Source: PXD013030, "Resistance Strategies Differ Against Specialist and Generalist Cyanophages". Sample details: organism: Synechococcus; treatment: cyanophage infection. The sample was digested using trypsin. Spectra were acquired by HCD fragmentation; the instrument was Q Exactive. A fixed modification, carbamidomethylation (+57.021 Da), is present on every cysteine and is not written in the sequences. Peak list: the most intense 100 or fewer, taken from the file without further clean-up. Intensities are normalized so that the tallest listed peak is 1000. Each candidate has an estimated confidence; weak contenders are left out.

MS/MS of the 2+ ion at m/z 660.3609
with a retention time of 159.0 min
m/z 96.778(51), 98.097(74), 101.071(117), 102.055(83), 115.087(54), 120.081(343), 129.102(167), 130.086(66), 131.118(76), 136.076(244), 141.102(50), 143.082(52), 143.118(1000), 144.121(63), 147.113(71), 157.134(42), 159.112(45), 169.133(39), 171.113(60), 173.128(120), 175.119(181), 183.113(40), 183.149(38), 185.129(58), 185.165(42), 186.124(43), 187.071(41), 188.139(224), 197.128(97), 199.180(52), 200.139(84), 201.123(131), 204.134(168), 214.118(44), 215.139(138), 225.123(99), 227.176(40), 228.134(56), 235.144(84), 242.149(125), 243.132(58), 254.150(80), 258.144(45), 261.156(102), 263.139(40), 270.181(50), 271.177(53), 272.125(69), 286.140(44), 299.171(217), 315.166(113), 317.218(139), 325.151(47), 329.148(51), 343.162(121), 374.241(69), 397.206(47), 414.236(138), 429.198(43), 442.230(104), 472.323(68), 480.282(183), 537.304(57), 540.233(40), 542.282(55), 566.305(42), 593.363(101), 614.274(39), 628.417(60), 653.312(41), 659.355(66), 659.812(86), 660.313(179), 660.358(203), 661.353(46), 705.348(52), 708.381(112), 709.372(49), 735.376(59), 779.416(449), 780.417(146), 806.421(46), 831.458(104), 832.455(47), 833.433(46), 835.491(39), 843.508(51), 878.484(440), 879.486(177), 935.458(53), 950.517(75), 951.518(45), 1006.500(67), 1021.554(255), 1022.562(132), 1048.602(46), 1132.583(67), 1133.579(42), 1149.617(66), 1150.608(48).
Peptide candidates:
- EAQIVADYILGK [strong]
Modifications: none; Elemental formula: C60H98N14O19; Calculated mass: 1318.7133 Da; Mass error: -4.6 ppm; Cleavages seen: 6 of 11; Order not shown by the fragments: E1-Q3, V5-D7, Y8-I9
Assignments: 147.113 -> y(1), 204.134 -> y(2), 317.218 -> y(3), 593.363 -> y(5), 329.148 -> b(3), 442.230 -> b(4), 129.102 -> y(1)-H2O, 130.086 -> y(1)-NH3, 186.124 -> y(2)-H2O, 102.055 -> a(1), 414.236 -> a(4), 660.358 -> parent(2+), 286.140 -> int(VAD), 101.071 -> immonium Q, 136.076 -> immonium Y